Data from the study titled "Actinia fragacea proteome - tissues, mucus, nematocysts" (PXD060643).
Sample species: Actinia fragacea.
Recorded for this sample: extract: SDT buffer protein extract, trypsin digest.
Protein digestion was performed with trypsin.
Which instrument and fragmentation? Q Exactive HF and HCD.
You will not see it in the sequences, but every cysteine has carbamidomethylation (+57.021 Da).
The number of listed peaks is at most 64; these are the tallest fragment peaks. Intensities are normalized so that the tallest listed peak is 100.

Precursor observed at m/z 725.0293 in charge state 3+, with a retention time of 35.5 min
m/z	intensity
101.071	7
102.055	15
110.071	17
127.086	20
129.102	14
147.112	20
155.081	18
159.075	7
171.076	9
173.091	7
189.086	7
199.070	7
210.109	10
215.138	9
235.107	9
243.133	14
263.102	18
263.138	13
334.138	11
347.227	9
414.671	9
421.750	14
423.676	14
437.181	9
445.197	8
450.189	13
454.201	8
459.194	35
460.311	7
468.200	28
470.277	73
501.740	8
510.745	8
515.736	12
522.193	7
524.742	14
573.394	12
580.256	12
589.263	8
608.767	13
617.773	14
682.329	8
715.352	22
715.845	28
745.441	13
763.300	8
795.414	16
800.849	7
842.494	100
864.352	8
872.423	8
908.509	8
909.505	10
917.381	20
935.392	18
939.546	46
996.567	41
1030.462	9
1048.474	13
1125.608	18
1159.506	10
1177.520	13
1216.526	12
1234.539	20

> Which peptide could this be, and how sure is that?
* ESNTGHHTALEGPPGDILTVK | 99%

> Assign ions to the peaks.
y8 842.494; y9++ 470.277; y9 939.546; y10 996.567; b9-H2O++ 459.194; b9++ 468.200; GP-CO internal 127.086; b9-H2O 917.381; b12 1234.539; y1 147.112; b9 935.392; y11 1125.608; GP internal 155.081; imm(H) 110.071; a1 102.055; y1-H2O 129.102; b12++ 617.773; y8++ 421.750; b8-H2O++ 423.676; b10++ 524.742; LE internal 243.133; b10 1048.474; b12-H2O++ 608.767; b11 1177.520; y7 745.441; b12-H2O 1216.526; b10-H2O++ 515.736; b11-H2O++ 580.256; y5 573.394; b11-H2O 1159.506; y3 347.227; LT internal 215.138; b10-H2O 1030.462; b7 763.300; b11++ 589.263; b8 864.352; b16++ 800.849; a2 189.086; b2-H2O 199.070; y4 460.311; TA internal 173.091; TG internal 159.075